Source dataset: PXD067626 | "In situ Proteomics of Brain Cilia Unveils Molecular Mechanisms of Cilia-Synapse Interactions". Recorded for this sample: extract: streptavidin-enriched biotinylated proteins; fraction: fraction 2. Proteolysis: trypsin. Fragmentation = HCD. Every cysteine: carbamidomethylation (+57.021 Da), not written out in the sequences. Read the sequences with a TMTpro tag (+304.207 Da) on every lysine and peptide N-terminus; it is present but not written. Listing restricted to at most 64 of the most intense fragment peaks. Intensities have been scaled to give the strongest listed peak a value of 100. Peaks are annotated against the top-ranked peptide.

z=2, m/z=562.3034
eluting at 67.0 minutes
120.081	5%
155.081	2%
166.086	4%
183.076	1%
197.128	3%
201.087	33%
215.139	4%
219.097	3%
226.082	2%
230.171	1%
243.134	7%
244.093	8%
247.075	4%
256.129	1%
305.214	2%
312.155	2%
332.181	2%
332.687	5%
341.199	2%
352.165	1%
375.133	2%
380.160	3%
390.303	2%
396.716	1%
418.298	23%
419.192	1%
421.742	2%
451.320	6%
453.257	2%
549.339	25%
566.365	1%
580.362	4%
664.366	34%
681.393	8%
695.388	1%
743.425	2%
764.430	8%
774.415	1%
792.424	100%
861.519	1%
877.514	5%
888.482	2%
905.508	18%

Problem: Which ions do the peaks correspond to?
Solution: 219.097 y_2 +EA, 332.181 y_3 +L, 418.298 b_1 +L, 549.339 b_2 +M, 664.366 b_3 +D, 792.424 b_4 +Q, 905.508 b_5 +L, 201.087 y_2-H2O, 774.415 b_4-H2O, 888.482 b_5-NH3, 390.303 a_1, 764.430 a_4, 877.514 a_5, 215.139 int LE-CO, 243.134 int LE, 244.093 int DQ, 247.075 int MD, 375.133 int MDQ, 305.214 intact tag

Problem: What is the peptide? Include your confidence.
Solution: LMDQLEA
Chance of being right: 98%

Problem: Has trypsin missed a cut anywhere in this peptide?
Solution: It has none.

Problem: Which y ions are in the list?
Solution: y2 and y3.

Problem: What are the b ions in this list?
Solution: b1, b2, b3, b4 and b5.

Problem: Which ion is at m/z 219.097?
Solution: That peak, m/z 219.097, is y_2: the last 2 residues (EA), charge 1+.